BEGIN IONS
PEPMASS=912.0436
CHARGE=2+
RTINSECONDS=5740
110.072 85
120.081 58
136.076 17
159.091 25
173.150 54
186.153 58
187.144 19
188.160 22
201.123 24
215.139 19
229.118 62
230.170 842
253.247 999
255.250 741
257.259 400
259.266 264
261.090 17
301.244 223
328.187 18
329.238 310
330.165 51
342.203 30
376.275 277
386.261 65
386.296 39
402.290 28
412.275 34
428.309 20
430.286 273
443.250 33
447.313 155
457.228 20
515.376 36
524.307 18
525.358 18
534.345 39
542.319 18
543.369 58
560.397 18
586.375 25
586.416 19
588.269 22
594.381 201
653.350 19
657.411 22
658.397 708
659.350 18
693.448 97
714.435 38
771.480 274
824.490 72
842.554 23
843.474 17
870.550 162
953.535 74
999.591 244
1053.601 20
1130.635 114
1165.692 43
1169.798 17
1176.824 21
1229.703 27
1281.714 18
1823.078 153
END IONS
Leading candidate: (tmt)-VTIDLVEMVFAK(tmt) (favoured); alternatively (tmt)-VTLDLVEMVFAK(tmt) (outside chance)
Leucine and isoleucine cannot be told apart here.
Neutral mass: 1822.073 Da
Explained peaks (top candidate): imm. F at 120.081, internal TI-CO at 187.144, internal ID-CO at 201.123, internal TI at 215.139, internal ID at 229.118, intact tag at 230.170, internal EM at 261.090, a1 at 301.244, internal DLV at 328.187, b1 at 329.238, internal TID at 330.165, internal IDL at 342.203, y1 at 376.275, a2 at 402.290, b2-H2O at 412.275, b2 at 430.286, internal TIDL at 443.250, y2 at 447.313, internal DLVE at 457.228, a3 at 515.376, b3-H2O at 525.358, b3 at 543.369, y3 at 594.381, b4 at 658.397, y4 at 693.448, b5 at 771.480, y5 at 824.490, a6 at 842.554, b6 at 870.550, y6 at 953.535, b7 at 999.591, b8 at 1130.635, y8 at 1165.692, b9 at 1229.703, precursor at 1823.078

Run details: The sample analysed here came from Lathyrus oleraceus subsp. oleraceus. The sample: material: seed protein isolate. Protein digestion was performed with trypsin. What were the spectra measured on? Q Exactive.